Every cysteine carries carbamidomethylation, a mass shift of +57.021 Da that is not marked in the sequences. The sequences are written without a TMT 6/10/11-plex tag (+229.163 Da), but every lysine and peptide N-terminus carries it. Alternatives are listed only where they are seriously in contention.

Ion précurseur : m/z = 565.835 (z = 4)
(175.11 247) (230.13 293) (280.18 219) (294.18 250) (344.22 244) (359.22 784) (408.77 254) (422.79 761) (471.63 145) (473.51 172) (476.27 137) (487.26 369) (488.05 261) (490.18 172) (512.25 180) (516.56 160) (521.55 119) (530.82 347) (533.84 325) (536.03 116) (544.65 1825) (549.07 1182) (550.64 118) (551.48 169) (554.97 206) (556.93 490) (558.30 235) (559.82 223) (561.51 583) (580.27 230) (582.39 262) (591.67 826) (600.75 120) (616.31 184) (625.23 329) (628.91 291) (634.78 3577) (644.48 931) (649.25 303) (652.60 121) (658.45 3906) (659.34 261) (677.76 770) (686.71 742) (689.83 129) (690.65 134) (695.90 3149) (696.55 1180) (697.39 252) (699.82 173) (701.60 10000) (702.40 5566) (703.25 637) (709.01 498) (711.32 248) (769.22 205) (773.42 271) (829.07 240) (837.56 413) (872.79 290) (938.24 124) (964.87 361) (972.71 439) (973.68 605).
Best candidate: KQEESVQKQEAIR 99%
PTMs: only the fixed ones
Calculated mass: 2259.3155 Da
Share of listed intensity explained: 29%
Backbone bonds with an ion: 7 of 12
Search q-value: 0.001
Source protein: ATPase family AAA domain-containing protein 3A (Atad3a, Q3KRE0)
Protein positions: 157-169
Neutral mass: 2259.311 Da
Order not fixed by the main ion series: E4-K8, Q9-E10
Identified fragments: {"658.45": "b11³⁺", "634.78": "b10³⁺", "549.07": "b8³⁺", "696.55": "b12³⁺", "644.48": "y9²⁺ or b7²⁺", "591.67": "b9³⁺ or y8-H2O²⁺", "359.22": "y3", "709.01": "y10²⁺", "837.56": "y12²⁺", "773.42": "y11²⁺", "175.11": "y1"}

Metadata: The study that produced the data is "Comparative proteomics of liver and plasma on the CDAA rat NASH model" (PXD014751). Species: Rattus norvegicus. Experimental condition: strain: Han Wistar (RjHan:WI); time: 12 weeks on diet; diet: CDAA and CSAA animals mixed in one TMT plex. Digestion of the proteins employed trypsin. MS/MS on Orbitrap Fusion Lumos, fragmentation by CID. Low-resolution MS/MS; allow 0.5 m/z on fragment masses.